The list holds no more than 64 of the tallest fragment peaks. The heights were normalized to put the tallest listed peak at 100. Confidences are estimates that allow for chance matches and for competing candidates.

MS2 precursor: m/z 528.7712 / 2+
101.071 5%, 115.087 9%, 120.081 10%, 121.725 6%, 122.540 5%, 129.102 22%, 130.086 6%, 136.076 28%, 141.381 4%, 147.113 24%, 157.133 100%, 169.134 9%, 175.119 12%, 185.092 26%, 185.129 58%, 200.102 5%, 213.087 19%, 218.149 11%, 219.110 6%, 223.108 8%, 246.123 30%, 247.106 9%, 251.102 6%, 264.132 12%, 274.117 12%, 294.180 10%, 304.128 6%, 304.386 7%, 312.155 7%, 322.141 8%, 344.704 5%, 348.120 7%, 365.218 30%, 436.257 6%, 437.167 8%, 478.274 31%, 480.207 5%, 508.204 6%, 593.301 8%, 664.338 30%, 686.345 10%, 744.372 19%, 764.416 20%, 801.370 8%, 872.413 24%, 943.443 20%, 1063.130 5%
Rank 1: LAADSYAFAK
Probability correct: 99%
Elemental formula: C49H73N11O15
Calculated mass: 1055.5288 Da
Mass error: -0.9 ppm
Cleavages seen: 8 of 9
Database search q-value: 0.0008
Source protein: Peridinin-chlorophyll a-binding protein (PCP, A0A2U8YM09)
Precursor neutral mass: 1055.528 Da
Peak assignments:
  120.081 F immonium
  129.102 y1-H2O+
  130.086 y1-NH3+
  136.076 Y immonium
  147.113 y1+
  157.133 a2+
  185.129 b2+
  218.149 y2+
  219.110 int(AF)
  223.108 int(SY-CO)
  251.102 int(SY)
  304.128 int(SYA-H2O)
  322.141 int(SYA)
  365.218 y3+
  436.257 y4+
  437.167 int(ADSY)
  686.345 y6+
  801.370 y7+
  872.413 y8+
  943.443 y9+

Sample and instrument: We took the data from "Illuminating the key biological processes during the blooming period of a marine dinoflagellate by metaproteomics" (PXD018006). Sample species: Prorocentrum donghaiense. Sample conditions: material: cells (field phytoplankton); setting: coastal sea, dinoflagellate bloom area; extract: tryptic peptides, high-pH reversed-phase fraction. Protease: trypsin. Mass spectrometer Q Exactive HF, fragmentation HCD.